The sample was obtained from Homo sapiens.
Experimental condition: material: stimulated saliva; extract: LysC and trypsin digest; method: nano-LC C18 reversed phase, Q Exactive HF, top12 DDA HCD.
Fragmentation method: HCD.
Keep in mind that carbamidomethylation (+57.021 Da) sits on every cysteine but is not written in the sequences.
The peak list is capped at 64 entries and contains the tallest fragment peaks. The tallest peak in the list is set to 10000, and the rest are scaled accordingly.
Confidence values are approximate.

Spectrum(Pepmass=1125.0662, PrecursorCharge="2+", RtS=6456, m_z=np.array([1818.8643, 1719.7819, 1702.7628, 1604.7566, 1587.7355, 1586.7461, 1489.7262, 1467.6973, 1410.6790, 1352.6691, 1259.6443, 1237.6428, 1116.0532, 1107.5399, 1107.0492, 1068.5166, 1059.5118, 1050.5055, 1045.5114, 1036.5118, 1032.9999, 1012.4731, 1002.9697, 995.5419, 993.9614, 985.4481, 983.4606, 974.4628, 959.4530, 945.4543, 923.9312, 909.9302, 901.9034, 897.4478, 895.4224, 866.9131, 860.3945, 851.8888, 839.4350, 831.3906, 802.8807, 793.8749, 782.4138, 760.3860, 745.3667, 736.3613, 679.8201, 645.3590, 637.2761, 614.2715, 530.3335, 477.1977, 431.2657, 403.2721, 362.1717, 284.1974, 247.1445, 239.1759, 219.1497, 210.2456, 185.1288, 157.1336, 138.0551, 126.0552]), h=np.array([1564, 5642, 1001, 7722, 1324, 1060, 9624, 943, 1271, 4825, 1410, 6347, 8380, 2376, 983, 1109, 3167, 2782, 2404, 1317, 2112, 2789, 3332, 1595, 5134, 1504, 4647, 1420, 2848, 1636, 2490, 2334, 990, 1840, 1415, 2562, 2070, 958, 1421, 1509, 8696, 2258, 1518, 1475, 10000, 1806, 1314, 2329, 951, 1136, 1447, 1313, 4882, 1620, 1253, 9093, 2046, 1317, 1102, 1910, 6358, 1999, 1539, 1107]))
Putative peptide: ALVFVDN[Deamidated]HDNQRGHGAGGASIL
Posterior probability: 90%
PTMs: deamidation on N7
Precursor mass error: +8.6 ppm
Measured neutral mass: 2248.118 Da
Residues whose order the peaks leave open: A1-L2, N10-Q11
Marked peaks:
- 745.37: y15(2+)
- 1489.73: y15
- 284.20: b3
- 802.88: b14(2+)
- 1116.05: p-H2O(2+)
- 1604.76: b14
- 185.13: b2
- 1237.64: y13
- 1719.78: y17
- 993.96: b20-H2O(2+)
- 431.27: b4
- 1352.67: y14
- 983.46: y19(2+)
- 1002.97: b20(2+)
- 1059.51: b21(2+)
- 959.45: b19(2+)
- 1012.47: b9
- 1050.51: b21-H2O(2+)
- 866.91: b16(2+)
- 923.93: b18(2+)
- 909.93: y18(2+)
- 645.36: b6
- 793.87: b14-H2O(2+)
- 1033.00: y20(2+)
- 860.39: y17(2+)
- 247.14: internal-VF
- 157.13: a2
- 897.45: b8
- 736.36: y15-H2O(2+)
- 403.27: a4
- 995.54: y11
- 1818.86: y18
- 782.41: y9
- 831.39: b15(2+)
- 760.39: b7
- 530.33: b5
- 839.44: y10
- 974.46: y19-H2O(2+)
- 895.42: b17(2+)
- 1587.74: b14-NH3
- 477.20: internal-FVDN[Deamidated]
- 1410.68: b12
- 362.17: internal-FVD
- 219.15: internal-VF-CO
- 1586.75: b14-H2O
- 1702.76: y17-NH3
- 851.89: y17-NH3(2+)
- 1467.70: b13